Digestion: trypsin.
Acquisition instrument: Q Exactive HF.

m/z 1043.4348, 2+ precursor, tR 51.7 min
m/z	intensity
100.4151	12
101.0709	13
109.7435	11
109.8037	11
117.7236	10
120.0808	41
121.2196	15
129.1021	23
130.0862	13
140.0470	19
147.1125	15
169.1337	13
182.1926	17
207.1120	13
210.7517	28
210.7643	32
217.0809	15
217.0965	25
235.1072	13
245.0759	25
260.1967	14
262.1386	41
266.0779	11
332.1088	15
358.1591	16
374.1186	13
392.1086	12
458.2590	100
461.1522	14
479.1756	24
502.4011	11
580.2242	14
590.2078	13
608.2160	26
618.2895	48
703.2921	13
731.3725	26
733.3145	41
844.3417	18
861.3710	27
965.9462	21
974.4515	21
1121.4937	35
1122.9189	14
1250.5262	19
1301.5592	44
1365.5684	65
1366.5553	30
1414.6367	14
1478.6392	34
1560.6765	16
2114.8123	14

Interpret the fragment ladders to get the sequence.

Precursor m/z 1043.4348 at 2+ works out to 2084.855 Da neutral mass.

y-ion series, C-terminus onward, starting at 19.018 (water plus a proton):
y1 147.1125: +128.0947 = K
y2 262.1386: +115.0261 = D
y4 458.2590: +196.1204 = maybe P + V; order not shown
y5 618.2895: +160.0305 = C(+57.02)
y6 733.3145: +115.0250 = D
y7 861.3710: +128.0565 = Q
y8 974.4515: +113.0805 = L/I
y9 1121.4937: +147.0422 = M(+15.99)
y10 1250.5262: +129.0325 = E
y11 1365.5684: +115.0422 = D
y12 1478.6392: +113.0708 = L/I
Gap from the last y ion to MH+: 607.22 = an open gap

b-ion series, N-terminus onward, starting at 1.007 (a proton):
b2 235.1072: +234.0999 = maybe A + Y, or F + S, or H + P; order not shown
b4 479.1756: +244.0684 = maybe D + E, or M(+15.99) + P; order not shown
b5 608.2160: +129.0404 = E

Partial sequence: [234.0999 Da][244.0684 Da]ELDEM(+15.99)LQDC(+57.02)[196.1204 Da]DK. L stands for leucine or isoleucine, which have the same mass.

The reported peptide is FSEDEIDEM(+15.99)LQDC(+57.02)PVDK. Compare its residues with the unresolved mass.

234.0999 Da is FS, whose residues add up to 234.100.
244.0684 Da is ED, whose residues add up to 244.070.
196.1204 Da is PV, whose residues add up to 196.121.
Its calculated mass is 2084.855 Da, and the precursor gives 2084.855.

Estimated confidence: almost certain, 99%
Explained peaks: 458.2590 y4, 1365.5684 y11, 618.2895 y5, 1301.5592 y11-CH4SO, 733.3145 y6, 120.0808 immonium F, 262.1386 y2, 1121.4937 y9, 1478.6392 y12, 861.3710 y7, 608.2160 b5, 245.0759 internal ED, 217.0965 b2-H2O, 479.1756 b4, 129.1021 y1-H2O, 974.4515 y8, 1250.5262 y10, 844.3417 y7-NH3, 358.1591 internal DEI, 217.0809 internal SE, 332.1088 internal SED, 147.1125 y1, 1414.6367 y12-CH4SO, 461.1522 internal SEDE, 580.2242 a5, 207.1120 a2, 590.2078 b5-H2O, 130.0862 y1-NH3, 374.1186 internal EDE, 235.1072 b2, 101.0709 immonium Q, 703.2921 b6-H2O, 392.1086 internal DEM(+15.99)